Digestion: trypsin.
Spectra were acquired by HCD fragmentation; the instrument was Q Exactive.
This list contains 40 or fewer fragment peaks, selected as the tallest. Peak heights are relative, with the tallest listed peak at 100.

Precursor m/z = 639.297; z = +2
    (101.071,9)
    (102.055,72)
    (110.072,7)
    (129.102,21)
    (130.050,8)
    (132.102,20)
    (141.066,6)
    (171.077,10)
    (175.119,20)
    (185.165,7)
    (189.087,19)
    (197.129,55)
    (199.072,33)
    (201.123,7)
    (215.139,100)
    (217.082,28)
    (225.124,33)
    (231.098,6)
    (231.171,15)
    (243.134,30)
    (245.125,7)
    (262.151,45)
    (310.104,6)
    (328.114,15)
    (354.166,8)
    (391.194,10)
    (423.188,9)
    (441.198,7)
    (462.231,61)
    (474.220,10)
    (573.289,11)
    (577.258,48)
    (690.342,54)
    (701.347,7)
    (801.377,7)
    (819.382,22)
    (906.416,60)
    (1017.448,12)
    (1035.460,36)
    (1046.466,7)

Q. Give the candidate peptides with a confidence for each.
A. ELESELDAESR, 0.99

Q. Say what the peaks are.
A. y1 = 175.119; y2 = 262.151; y3 = 391.194; y4 = 462.231; y5 = 577.258; y6 = 690.342; y7 = 819.382; y8 = 906.416; y9 = 1035.460; b2 = 243.134; y2-NH3 = 245.125; y7-H2O = 801.377; y9-H2O = 1017.448; b2-H2O = 225.124; b3-H2O = 354.166; b4-H2O = 441.198; a1 = 102.055; a2 = 215.139; internal ES-CO = 189.087; internal ES-H2O = 199.072; internal ES = 217.082

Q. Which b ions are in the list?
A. b2.